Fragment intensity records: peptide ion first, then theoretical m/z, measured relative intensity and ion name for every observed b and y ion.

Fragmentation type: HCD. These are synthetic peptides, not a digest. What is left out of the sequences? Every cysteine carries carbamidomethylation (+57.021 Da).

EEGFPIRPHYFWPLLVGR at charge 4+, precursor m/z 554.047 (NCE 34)
166.108[2] "y3++"
175.119[18] "y1+"
222.650[2] "y4++"
232.140[18] "y2+"
259.092[4] "b2+"
316.114[3] "b3+"
327.719[12] "y6++"
331.209[51] "y3+"
444.293[100] "y4+"
463.182[2] "b4+"
532.270[7] "b9++"
557.377[31] "y5+"
613.801[10] "b10++"
654.430[64] "y6+"
687.336[8] "b11++"
780.375[4] "b12++"
828.902[5] "b13++"
829.420[5] "b7+"
840.509[7] "y7+"
875.999[8] "y14++"
987.577[2] "y8+"
1063.532[7] "b9+"
1226.595[2] "b10+"
1373.664[2] "b11+"

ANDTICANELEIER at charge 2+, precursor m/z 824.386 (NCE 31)
175.119[60] "y1+"
186.087[33] "b2+"
301.114[12] "b3+"
304.162[15] "y2+"
402.162[35] "b4+"
417.246[12] "y3+"
487.251[14] "y8++"
546.288[12] "y4+"
567.266[13] "y9++"
623.808[13] "y10++"
659.372[11] "y5+"
675.277[1] "b6+"
746.314[16] "b7+"
788.415[6] "y6+"
902.458[11] "y7+"
973.495[29] "y8+"
1133.526[100] "y9+"
1246.610[18] "y10+"
1347.657[7] "y11+"

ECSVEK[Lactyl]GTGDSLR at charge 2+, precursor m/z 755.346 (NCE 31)
175.119[15] "y1+"
288.203[4] "y2+"
353.180[1] "y7++"
375.235[20] "y3+"
431.684[1] "b7++"
453.238[3] "y8++"
490.262[4] "y4+"
517.759[2] "y9++"
547.283[20] "y5+"
567.293[1] "y10++"
648.331[17] "y6+"
705.353[100] "y7+"
805.340[1] "b6+"
862.361[1] "b7+"
905.469[50] "y8+"
1020.430[1] "b9+"
1034.511[58] "y9+"
1133.580[14] "y10+"
1220.612[28] "y11+"
1222.489[1] "b11+"